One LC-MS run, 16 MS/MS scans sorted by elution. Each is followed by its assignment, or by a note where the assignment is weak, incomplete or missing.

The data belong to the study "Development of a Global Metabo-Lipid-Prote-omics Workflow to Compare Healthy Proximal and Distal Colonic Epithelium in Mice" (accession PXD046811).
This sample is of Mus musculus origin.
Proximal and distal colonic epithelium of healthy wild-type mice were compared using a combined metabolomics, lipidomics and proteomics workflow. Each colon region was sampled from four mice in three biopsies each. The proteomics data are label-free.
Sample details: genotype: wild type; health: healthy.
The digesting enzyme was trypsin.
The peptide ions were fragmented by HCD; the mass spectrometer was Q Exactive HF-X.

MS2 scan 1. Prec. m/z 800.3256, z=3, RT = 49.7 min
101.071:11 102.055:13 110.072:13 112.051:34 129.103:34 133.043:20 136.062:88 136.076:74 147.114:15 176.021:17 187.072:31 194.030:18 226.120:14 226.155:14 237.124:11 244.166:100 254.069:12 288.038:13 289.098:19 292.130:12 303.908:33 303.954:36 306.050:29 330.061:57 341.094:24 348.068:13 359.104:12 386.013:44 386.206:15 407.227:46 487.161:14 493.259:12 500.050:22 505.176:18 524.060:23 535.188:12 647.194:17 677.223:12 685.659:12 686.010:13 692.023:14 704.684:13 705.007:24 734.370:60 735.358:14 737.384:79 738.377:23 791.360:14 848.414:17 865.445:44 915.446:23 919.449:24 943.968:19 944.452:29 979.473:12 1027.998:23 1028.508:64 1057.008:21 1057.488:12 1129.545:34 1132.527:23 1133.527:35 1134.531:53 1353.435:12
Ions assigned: 101.07 Q immonium, 102.06 a1, 129.10 y1-H2O, 133.04 C(cam) immonium, 136.08 Y immonium, 147.11 y1, 226.16 y2-H2O, 244.17 y2, 359.10 b3-H2O, 407.23 y3, 487.16 b4-H2O, 505.18 b4, 647.19 b5-H2O, 737.38 y7, 848.41 y8-NH3, 865.45 y8, 1028.51 y9, 1129.55 y10, 1353.44 b12-H2O
Putative peptide: ESC[+57.0215]QC[+57.0215]TGTDC[+57.0215]ATYQGSSVYPK, probability 0.90
Calculated mass: 2397.9512 Da; Bonds covered: 8 of 20; Protein's organism: Mus musculus; Order not shown by the fragments: E1-Q4, C5-A11, G15-V18

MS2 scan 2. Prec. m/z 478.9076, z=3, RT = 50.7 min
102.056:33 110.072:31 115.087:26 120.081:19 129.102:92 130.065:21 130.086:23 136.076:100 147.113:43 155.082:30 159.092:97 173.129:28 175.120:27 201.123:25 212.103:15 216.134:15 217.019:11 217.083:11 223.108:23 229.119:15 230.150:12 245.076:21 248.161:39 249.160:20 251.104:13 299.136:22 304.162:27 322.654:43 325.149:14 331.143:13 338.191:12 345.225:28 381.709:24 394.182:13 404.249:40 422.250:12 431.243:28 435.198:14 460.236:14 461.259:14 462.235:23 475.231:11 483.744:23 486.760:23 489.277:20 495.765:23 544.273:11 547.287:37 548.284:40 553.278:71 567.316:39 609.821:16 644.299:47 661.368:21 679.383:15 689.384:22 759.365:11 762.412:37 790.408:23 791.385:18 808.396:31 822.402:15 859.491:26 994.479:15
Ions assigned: 102.06 a1, 175.12 y1, 217.08 b2, 338.19 y6(2+), 345.23 y3, 381.71 y7(2+), 431.24 y8(2+), 486.76 y9-H2O(2+), 495.77 y9(2+), 544.27 y10-H2O(2+), 547.29 y5, 553.28 y10(2+), 609.82 y11(2+), 762.41 y7
Putative peptide: ESLDEVSKSDLGR, probability 0.99
Calculated mass: 1433.6998 Da; Bonds covered: 9 of 12; Protein's organism: Mus musculus; Order not shown by the fragments: E1-S2, S9-D10, L11-G12

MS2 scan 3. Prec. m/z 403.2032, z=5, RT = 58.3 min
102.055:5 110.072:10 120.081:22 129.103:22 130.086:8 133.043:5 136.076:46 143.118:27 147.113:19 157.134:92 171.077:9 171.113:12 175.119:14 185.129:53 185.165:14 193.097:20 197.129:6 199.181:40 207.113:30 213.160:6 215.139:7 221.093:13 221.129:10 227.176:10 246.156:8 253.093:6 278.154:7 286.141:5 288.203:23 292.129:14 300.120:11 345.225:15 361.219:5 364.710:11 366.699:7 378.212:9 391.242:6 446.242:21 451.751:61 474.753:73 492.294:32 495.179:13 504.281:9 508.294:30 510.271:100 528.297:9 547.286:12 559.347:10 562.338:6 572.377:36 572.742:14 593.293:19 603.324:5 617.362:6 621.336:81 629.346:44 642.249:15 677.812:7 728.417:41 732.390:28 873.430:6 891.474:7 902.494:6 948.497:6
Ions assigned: 110.07 H immonium, 120.08 F immonium, 133.04 C(cam) immonium, 175.12 y1, 495.18 y3, 572.74 y8(2+), 642.25 y4, 677.81 y10(2+)
Putative peptide: VTDKLTPIHDHIFC[+57.0215]C[+57.0215]R, probability 0.90
Calculated mass: 2010.9768 Da; Bonds covered: 5 of 15; Protein's organism: Mus musculus; Order not shown by the fragments: V1-T6, P7-I8, H9-I12

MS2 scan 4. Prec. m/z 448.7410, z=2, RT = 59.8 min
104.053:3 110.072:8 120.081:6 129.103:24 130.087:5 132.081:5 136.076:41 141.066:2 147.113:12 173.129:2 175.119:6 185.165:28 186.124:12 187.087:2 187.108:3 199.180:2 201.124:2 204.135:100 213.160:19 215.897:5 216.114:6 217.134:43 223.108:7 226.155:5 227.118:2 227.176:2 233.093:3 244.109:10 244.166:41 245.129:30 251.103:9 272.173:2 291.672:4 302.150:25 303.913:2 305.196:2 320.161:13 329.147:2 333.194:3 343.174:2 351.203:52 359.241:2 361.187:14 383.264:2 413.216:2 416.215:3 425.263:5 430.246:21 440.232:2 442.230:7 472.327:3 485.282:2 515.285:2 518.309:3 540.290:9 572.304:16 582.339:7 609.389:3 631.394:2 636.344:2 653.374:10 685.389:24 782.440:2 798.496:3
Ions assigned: 110.07 H immonium, 175.12 y1, 216.11 a2, 244.11 b2, 425.26 y3, 440.23 precursor-NH3(2+), 540.29 y4, 636.34 y5-NH3, 653.37 y5
Putative peptide: GWIDLHR, probability 0.90
Calculated mass: 895.4664 Da; Bonds covered: 4 of 6; Protein's organism: Mus musculus; Order not shown by the fragments: G1-W2, L5-H6
Likely co-fragmented peptide: VLLGVGDPK, 2+, precursor 449.27. Ions: 147.11 y1, 213.16 b2, 244.17 y2, 383.26 b4, 416.22 y4, 515.29 y5, 572.30 y6, 685.39 y7

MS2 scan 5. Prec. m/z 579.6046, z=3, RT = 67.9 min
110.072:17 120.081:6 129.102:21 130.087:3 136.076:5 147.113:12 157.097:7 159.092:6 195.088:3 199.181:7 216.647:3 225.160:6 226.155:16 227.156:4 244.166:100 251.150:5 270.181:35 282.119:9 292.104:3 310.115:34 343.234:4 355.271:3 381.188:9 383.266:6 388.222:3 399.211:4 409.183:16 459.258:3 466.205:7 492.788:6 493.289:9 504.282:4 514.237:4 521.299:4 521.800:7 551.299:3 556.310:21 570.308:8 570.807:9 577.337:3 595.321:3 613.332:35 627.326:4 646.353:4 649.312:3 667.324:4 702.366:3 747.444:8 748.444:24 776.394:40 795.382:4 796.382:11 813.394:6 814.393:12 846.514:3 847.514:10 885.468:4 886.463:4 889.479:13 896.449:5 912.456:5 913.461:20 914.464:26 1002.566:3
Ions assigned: 110.07 H immonium, 159.09 W immonium, 251.15 b2, 399.21 y3, 514.24 y4, 627.33 y5, 796.38 y6-NH3, 813.39 y6
Putative peptide: LHTDDDLNWLDHSR, probability 0.90
Calculated mass: 1735.7914 Da; Bonds covered: 5 of 13; Protein's organism: Mus musculus; Order not shown by the fragments: L1-H2, T3-N8, H12-R14

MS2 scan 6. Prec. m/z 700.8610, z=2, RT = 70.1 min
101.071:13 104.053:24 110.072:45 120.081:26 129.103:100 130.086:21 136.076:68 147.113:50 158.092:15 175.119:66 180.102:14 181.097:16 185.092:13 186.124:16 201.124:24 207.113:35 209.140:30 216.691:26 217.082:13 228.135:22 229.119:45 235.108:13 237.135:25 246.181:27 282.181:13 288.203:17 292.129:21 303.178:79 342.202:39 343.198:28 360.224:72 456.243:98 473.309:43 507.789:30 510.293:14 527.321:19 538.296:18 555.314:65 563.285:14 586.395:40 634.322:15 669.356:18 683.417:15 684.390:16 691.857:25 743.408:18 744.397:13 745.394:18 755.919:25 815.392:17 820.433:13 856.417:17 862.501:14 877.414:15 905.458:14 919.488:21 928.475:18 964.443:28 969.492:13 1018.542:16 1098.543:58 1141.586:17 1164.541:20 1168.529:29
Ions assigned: 101.07 Q immonium, 158.09 y1-NH3, 175.12 y1, 303.18 y2, 507.79 y8(2+), 691.86 precursor-H2O(2+), 856.42 b8, 1098.54 b10
Putative peptide: [+42.0106]-AGSELRAELEQR, probability 0.85; else ALEEERAGLEQR, probability 0.15
More than one sequence is compatible with the scan.
Calculated mass: 1399.7056 Da; Bonds covered: 4 of 11; Protein's organism: Mus musculus; Order not shown by the fragments: A1-E4, L5-E8, L9-E10
Likely co-fragmented peptide: AYGFSC[+57.0215]DGEGVLK, 2+, precursor 701.82. Ions: 147.11 y1, 235.11 b2, 292.13 b3, 877.41 y8, 964.44 y9, 1168.53 y11

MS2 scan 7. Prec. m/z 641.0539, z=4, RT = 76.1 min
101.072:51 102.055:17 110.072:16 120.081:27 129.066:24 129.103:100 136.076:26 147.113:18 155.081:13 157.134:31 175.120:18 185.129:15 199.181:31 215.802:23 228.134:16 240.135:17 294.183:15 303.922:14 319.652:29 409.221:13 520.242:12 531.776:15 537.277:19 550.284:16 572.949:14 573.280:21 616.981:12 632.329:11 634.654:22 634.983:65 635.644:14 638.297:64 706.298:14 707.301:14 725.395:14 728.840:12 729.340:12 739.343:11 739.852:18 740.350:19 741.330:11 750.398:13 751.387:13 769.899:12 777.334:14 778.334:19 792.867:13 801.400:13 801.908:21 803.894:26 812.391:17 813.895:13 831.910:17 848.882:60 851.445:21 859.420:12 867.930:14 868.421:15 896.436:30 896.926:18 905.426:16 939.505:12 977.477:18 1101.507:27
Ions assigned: 101.07 a2, 102.06 E immonium, 110.07 H immonium, 120.08 F immonium, 129.07 b2, 129.10 y1-H2O, 147.11 y1, 294.18 y2, 319.65 y5(2+), 638.30 y5, 751.39 y6, 792.87 b14(2+), 859.42 y14-NH3(2+), 867.93 y14(2+), 977.48 y8
Putative peptide: GASSVHC[+57.0215]QSLNKWEPELPSC[+57.0215]FK, probability 0.90
Calculated mass: 2560.1839 Da; Bonds covered: 7 of 21; Protein's organism: Mus musculus; Order not shown by the fragments: G1-A2, S3-Q8, S9-E14, P15-E16, P18-C20

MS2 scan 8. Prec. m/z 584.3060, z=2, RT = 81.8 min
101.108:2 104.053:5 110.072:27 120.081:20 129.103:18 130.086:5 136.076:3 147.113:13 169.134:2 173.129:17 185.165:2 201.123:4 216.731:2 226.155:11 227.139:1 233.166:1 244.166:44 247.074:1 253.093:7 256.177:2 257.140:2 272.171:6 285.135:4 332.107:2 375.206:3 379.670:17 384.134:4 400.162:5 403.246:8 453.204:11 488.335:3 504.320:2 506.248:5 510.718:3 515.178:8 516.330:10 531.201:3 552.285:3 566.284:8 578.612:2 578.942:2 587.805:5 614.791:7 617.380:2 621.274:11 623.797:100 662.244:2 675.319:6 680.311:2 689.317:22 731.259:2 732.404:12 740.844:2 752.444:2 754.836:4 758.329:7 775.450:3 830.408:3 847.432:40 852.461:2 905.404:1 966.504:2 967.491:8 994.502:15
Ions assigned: 101.11 K immonium, 120.08 F immonium, 129.10 y1-H2O, 130.09 y1-NH3, 147.11 y1, 173.13 a2, 201.12 b2, 504.32 y4, 852.46 y7, 967.49 y8
Putative peptide: TVDFNSPIFK, probability 0.90
Calculated mass: 1166.5972 Da; Bonds covered: 4 of 9; Protein's organism: Mus musculus; Order not shown by the fragments: T1-V2, F4-S6, P7-F9
Likely co-fragmented peptide: RVFITDDFHDMMPK, 3+, precursor 584.61. Ions: 244.17 y2, 256.18 b2, 375.21 y3, 403.25 b3, 506.25 y4, 516.33 b4, 617.38 b5, 621.27 y5, 732.40 b6, 758.33 y6, 847.43 b7, 905.40 y7, 994.50 b8

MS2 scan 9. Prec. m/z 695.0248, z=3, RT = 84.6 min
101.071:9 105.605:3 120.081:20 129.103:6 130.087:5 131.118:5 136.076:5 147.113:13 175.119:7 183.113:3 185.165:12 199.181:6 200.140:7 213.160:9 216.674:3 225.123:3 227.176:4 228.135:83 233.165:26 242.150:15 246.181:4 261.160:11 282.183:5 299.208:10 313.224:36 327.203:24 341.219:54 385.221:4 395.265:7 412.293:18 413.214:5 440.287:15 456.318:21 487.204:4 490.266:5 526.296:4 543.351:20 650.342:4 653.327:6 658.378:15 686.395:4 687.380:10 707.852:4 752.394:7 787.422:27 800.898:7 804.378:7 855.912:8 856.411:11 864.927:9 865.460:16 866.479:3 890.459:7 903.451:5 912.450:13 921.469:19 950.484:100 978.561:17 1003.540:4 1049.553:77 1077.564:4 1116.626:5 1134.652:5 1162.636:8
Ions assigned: 101.07 Q immonium, 175.12 y1, 225.12 b2-NH3, 242.15 b2, 650.34 y10(2+), 707.85 y11(2+), 800.90 y12(2+), 855.91 y13-H2O(2+), 856.41 y13-NH3(2+), 864.93 y13(2+), 921.47 y14(2+)
Putative peptide: IQIQWDEVQEQLQNRR, probability 0.90
Calculated mass: 2082.0606 Da; Bonds covered: 6 of 15; Protein's organism: Mus musculus; Order not shown by the fragments: I1-Q2, E7-R15
Likely co-fragmented peptide: GGLIVYEDSPLVK, 2+, precursor 695.39. Ions: 147.11 y1, 228.14 b3, 246.18 y2, 341.22 b4, 440.29 b5, 456.32 y4, 543.35 y5, 658.38 y6, 787.42 y7, 950.48 y8, 1049.55 y9, 1162.64 y10

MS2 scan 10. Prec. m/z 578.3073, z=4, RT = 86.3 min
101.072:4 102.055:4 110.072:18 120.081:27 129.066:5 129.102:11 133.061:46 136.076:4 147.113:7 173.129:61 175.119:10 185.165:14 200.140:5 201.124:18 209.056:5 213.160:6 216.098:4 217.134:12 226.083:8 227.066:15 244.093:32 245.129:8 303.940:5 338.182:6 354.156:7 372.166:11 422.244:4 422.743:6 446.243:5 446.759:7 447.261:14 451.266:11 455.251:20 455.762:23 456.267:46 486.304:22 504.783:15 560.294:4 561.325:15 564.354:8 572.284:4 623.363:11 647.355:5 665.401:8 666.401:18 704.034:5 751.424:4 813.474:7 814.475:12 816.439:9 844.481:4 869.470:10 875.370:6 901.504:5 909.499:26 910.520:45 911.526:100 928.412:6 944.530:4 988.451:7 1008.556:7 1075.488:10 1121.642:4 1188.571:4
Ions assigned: 101.07 Q immonium, 110.07 H immonium, 120.08 F immonium, 173.13 a2, 175.12 y1, 201.12 b2, 354.16 internal SFH-H2O, 372.17 internal SFH, 446.24 y8-H2O(2+), 455.25 y8(2+), 486.30 y4, 504.78 y9(2+), 561.33 y10(2+), 572.28 b5, 623.36 y5, 751.42 y6, 869.47 y16(2+), 909.50 y8, 928.41 b9, 1008.56 y9, 1075.49 b10, 1121.64 y10, 1188.57 b11
Putative peptide: SISFHPSGDFILVGTQHPTLR as its M+1 isotope, probability 0.90
Calculated mass: 2308.1964 Da; Bonds covered: 11 of 20; Order not shown by the fragments: S1-I2, S3-H5, P6-D9, G14-T15, P18-L20

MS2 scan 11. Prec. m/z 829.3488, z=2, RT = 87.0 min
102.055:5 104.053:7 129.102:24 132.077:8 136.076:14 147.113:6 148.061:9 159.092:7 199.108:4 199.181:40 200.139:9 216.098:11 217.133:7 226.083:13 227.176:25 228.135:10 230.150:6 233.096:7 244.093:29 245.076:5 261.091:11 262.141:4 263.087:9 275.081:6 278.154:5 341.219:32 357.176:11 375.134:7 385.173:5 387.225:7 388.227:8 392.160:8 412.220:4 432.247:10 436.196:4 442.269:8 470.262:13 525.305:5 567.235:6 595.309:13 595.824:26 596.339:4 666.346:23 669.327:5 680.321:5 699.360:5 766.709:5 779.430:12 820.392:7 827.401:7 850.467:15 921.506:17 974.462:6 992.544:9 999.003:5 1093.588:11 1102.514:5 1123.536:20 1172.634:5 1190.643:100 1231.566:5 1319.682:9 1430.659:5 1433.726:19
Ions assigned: 102.06 E immonium, 104.05 M immonium, 129.10 y1-H2O, 136.08 Y immonium, 147.11 y1, 233.10 a2, 261.09 b2, 278.15 y2, 375.13 b3, 669.33 y5, 1123.54 y9
Putative peptide: MENC[+57.0215]PDELYDIMK, probability 0.90
Calculated mass: 1656.6834 Da; Bonds covered: 6 of 12; Protein's organism: Mus musculus; Order not shown by the fragments: M1-E2, P5-L8, Y9-I11
Likely co-fragmented peptide: QVAQEQFFLMC[+57.0215]TR, 2+, precursor 829.39. Ions: 228.14 b2, 436.20 y3, 567.24 y4, 680.32 y5, 974.46 y7, 1102.51 y8, 1231.57 y9, 1430.66 y11

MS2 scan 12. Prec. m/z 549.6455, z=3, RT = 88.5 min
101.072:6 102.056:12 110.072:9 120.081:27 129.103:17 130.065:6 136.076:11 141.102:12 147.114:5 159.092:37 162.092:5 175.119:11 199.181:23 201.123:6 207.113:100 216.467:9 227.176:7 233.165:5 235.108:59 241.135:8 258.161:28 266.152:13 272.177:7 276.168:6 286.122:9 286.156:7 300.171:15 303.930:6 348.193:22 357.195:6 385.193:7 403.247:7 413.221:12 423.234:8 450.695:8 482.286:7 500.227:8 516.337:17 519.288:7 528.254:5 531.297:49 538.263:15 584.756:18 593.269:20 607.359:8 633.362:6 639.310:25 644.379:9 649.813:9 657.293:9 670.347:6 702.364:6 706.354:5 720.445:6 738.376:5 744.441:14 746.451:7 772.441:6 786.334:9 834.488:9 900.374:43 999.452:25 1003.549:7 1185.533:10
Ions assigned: 101.07 Q immonium, 102.06 E immonium, 129.10 y1-H2O, 136.08 Y immonium, 147.11 y1, 266.15 y5(2+), 531.30 y5, 633.36 b5, 644.38 y6, 746.45 b6, 772.44 y7, 1003.55 b8
Putative peptide: LKVEYLEQLPGMVK, probability 0.90
Calculated mass: 1645.9113 Da; Bonds covered: 6 of 13; Protein's organism: Mus musculus; Order not shown by the fragments: L1-Y5, P10-V13
Likely co-fragmented peptide: SFLIWVNEEDHTR, 3+, precursor 549.27. Ions: 175.12 y1, 235.11 b2, 276.17 y2, 348.19 b3, 528.25 y4, 657.29 y5, 999.45 y8, 1185.53 y9

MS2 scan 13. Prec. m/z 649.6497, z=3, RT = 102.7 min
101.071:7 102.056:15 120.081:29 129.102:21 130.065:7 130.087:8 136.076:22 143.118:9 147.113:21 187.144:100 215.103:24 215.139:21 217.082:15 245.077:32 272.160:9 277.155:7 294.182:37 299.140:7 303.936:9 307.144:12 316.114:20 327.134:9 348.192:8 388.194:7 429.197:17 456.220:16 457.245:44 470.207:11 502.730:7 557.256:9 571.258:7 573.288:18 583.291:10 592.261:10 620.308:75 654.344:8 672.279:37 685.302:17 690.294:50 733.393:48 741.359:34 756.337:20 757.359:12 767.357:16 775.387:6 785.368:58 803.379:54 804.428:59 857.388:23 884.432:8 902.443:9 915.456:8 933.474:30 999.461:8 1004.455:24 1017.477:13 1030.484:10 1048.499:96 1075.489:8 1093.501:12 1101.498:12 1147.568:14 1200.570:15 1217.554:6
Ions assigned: 120.08 F immonium, 129.10 y1-H2O, 130.09 y1-NH3, 136.08 Y immonium, 147.11 y1, 307.14 y2, 470.21 y3, 583.29 y4, 741.36 y6, 1075.49 b10-H2O, 1093.50 b10
Putative peptide: KGIFGDWSDSISALYC[+57.0215]K, probability 0.90
Calculated mass: 1945.9244 Da; Bonds covered: 6 of 16; Protein's organism: Mus musculus; Order not shown by the fragments: K1-S10, S12-A13

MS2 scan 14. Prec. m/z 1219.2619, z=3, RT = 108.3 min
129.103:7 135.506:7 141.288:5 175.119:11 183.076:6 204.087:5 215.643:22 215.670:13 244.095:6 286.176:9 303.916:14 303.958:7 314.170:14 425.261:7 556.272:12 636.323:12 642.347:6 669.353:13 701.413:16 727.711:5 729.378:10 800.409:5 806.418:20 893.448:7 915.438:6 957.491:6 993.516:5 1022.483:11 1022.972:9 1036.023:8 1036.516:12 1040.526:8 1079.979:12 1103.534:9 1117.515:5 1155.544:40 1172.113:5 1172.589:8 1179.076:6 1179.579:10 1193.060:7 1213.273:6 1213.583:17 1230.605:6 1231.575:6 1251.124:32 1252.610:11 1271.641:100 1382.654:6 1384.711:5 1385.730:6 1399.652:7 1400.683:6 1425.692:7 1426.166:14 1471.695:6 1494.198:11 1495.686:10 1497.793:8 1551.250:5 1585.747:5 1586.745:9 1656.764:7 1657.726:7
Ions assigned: 175.12 y1, 183.08 b2-H2O, 286.18 a3, 314.17 b3, 425.26 y3, 556.27 b5, 636.32 y11(2+), 669.35 b6, 701.41 y5, 806.42 b7, 893.45 b8, 1022.48 b19(2+), 1036.02 y19(2+), 1036.52 y19(2+)+i, 1040.53 b9, 1079.98 b20(2+), 1103.53 y9, 1155.54 b10, 1193.06 b22(2+), 1213.27 precursor-H2O(3+), 1213.58 precursor-NH3(3+), 1251.12 y23(2+), 1252.61 b11, 1271.64 y11, 1382.65 b12-NH3, 1384.71 y12, 1399.65 b12, 1425.69 y26(2+), 1494.20 y27(2+), 1497.79 y13, 1585.75 b14, 1586.75 b14+i, 1656.76 b15
Putative peptide: [+42.0106]-SAIQNLHSFDPFADASKGDDLLPAGTEDYIHIR, probability 0.99
Calculated mass: 3654.7591 Da; Bonds covered: 19 of 32; Protein's organism: Mus musculus; Order not shown by the fragments: S1-I3, Q4-N5, A13-D14, S16-D19, P23-A24, G25-D28, Y29-I30, H31-I32

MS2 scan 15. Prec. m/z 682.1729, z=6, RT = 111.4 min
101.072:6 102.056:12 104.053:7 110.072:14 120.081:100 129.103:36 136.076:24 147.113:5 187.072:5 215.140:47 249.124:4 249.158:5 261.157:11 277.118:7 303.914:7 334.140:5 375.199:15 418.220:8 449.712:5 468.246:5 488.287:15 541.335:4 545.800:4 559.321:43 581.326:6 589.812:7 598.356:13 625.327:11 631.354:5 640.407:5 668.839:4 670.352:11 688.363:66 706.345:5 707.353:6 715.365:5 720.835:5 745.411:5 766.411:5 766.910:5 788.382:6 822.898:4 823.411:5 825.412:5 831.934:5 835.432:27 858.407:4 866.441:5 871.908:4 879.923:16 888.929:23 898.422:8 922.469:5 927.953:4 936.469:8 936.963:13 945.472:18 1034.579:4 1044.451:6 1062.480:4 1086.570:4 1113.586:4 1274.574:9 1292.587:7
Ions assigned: 101.07 Q immonium, 102.06 E immonium, 104.05 M immonium, 110.07 H immonium, 120.08 F immonium, 129.10 y1-H2O, 136.08 Y immonium, 147.11 y1, 545.80 y9(2+), 589.81 b10(2+), 625.33 b11(2+), 631.35 y5, 668.84 y11(2+), 788.38 b13(2+)
Putative peptide: HTWAFLHTLAAYYPDRPTPEQQQDMAQFIHIFSK, probability 0.60

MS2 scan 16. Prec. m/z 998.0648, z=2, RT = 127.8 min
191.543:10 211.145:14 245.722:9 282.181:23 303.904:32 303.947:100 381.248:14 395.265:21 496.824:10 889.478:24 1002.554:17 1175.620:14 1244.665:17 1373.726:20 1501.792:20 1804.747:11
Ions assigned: 211.15 b2, 282.18 internal PLA, 381.25 internal PLAV, 395.27 b4, 889.48 y8, 1002.55 y9, 1244.67 y11, 1373.73 y12, 1501.79 y13
Putative peptide: LPLAVQEELLSLVQEASR, probability 0.90
Calculated mass: 1994.1048 Da; Bonds covered: 7 of 17; Protein's organism: Mus musculus; Order not shown by the fragments: L1-P2, L3-A4, E8-L9, S11-R18